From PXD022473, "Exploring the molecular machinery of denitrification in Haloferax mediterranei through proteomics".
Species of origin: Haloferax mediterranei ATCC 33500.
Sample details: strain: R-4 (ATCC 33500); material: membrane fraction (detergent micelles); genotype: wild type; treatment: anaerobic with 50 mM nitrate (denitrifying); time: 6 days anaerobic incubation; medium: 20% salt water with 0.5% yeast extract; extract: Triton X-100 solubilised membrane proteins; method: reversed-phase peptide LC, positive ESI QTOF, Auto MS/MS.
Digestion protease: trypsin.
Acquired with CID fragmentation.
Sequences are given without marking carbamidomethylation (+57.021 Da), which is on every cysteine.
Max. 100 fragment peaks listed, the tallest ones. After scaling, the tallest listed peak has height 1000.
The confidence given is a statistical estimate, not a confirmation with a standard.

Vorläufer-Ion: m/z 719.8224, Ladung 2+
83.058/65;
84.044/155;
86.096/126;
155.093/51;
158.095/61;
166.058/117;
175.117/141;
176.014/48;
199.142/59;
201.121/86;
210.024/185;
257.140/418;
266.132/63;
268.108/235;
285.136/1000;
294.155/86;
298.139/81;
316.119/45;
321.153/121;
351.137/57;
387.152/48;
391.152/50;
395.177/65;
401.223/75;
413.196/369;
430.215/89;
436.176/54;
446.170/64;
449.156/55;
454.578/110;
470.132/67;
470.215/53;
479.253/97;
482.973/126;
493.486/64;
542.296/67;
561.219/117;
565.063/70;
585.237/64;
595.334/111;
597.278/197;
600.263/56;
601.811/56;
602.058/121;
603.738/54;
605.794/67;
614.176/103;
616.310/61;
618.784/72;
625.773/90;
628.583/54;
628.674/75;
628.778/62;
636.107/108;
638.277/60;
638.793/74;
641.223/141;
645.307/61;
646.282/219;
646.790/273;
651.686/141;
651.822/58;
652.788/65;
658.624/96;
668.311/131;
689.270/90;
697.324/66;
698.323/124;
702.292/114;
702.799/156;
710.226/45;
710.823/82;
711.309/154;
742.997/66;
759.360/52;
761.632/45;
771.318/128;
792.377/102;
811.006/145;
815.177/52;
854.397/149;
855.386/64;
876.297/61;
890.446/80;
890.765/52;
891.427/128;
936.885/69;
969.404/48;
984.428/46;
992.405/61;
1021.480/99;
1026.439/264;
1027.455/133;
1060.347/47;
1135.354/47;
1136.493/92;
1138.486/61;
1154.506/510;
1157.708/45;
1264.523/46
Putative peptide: FHQGDWAAGMYR
Estimated confidence: 99%
PTMs: none
Elemental formula: C65H87N19O17S
Error: +3.8 ppm
Matched intensity: 43%
From protein: Carbohydrate ABC transporter substrate-binding protein (HFX_2896, I3R8K6)
Peptide ends: one end was not made by the enzyme
Stretches of unproven order: A8-Y11
Fragment assignments: 175.117: y1 | 597.278: y5 | 668.311: y6 | 854.397: y7 | 1026.439: y9 | 1154.506: y10 | 646.282: y11++ | 285.136: b2 | 413.196: b3 | 470.215: b4 | 585.237: b5 | 771.318: b6 | 1264.523: b11 | 158.095: y1-NH3 | 321.153: y2-NH3 | 1136.493: y10-H2O | 395.177: b3-H2O | 257.140: a2 | 710.823: prec-H2O++ | 711.309: prec-NH3++ | 84.044: imm(Q-NH3) | 646.790: y11++ isotope